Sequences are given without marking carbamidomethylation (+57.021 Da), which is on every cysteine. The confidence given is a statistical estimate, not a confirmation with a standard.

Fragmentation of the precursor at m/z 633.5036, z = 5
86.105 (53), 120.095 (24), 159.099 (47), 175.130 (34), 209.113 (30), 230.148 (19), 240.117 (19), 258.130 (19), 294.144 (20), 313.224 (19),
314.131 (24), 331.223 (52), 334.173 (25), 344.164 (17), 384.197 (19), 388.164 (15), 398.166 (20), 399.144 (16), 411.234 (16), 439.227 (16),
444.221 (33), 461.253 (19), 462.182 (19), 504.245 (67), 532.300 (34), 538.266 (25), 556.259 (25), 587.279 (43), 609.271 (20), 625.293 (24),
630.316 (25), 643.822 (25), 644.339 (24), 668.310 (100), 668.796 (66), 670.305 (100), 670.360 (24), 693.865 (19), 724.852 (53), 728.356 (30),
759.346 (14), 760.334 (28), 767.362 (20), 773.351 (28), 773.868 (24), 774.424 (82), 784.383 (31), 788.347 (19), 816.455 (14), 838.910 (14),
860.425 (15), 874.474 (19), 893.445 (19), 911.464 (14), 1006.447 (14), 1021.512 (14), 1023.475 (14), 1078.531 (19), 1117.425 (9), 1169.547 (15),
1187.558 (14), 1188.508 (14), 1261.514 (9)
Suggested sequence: LPESENLQEFWDNLIGGVDMVTDDDRR, probability 90%
Modified residues: none; Chemical formula: C135H207N37O49S; Share of listed intensity explained: 30%; Backbone bonds with an ion: 8 of 26; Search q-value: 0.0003; Source protein: Fatty acid synthase (FASN, P49327); Residues: 13-39; Neutral mass: 3162.482 Da
Ions assigned:
- 668.310: y12(2+)
- 670.305: b6
- 504.245: y8(2+)
- 724.852: y13(2+)
- 331.223: y2
- 760.334: y6-17
- 556.259: b5
- 893.445: b8-18
- 1169.547: b10-18
- 759.346: y6-18
- 911.464: b8
- 1023.475: b9-17
- 1187.558: b10

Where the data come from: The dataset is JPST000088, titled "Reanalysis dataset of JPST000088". Sample species: Homo sapiens. The sample was digested using trypsin. Instrument: TripleTOF 5600.